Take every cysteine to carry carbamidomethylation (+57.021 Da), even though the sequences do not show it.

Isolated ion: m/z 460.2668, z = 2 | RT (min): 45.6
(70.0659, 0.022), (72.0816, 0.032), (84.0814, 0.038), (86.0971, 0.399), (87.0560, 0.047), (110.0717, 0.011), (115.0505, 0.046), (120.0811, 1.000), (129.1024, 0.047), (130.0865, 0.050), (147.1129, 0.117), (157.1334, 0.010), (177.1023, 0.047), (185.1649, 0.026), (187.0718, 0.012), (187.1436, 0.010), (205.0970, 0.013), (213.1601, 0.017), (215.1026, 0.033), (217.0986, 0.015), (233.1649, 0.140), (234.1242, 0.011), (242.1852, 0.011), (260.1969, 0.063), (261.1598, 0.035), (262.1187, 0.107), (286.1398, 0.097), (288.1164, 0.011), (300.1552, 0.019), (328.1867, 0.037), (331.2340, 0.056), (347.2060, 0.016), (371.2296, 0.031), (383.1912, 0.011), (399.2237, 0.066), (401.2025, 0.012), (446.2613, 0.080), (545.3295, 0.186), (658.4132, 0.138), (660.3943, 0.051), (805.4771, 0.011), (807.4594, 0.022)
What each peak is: 147.1129 y1 +K, 260.1969 y2 +I, 331.2340 y3 +A, 446.2613 y4 +D, 545.3295 y5 +V, 658.4132 y6 +L, 805.4771 y7 +F, 115.0505 b2 +GG, 262.1187 b3 +F, 129.1024 y1-H2O, 130.0865 y1-NH3, 242.1852 y2-H2O, 87.0560 a2, 234.1242 a3, 177.1023 GF-CO internal, 185.1649 LV-CO internal, 187.0718 DA internal, 205.0970 GF internal, 213.1601 LV internal, 215.1026 VD internal, 233.1649 FL-CO internal, 261.1598 FL internal, 286.1398 VDA internal, 300.1552 DAI internal, 328.1867 LVD internal, 399.2237 LVDA internal, 72.0816 immonium V, 84.0814 immonium K-NH3, 86.0971 immonium L/I, 120.0811 immonium F
Best hit: GGFLVDAIK (99%)
Modified residues: none
Formula: C43H70N10O12
Precursor error: +1.7 ppm
Matched intensity: 93%
Bonds covered: 7 of 8
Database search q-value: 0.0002

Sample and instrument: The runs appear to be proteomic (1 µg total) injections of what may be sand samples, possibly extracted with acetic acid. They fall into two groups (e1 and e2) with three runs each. The enzyme used for digestion was trypsin. The peptide ions were fragmented by HCD.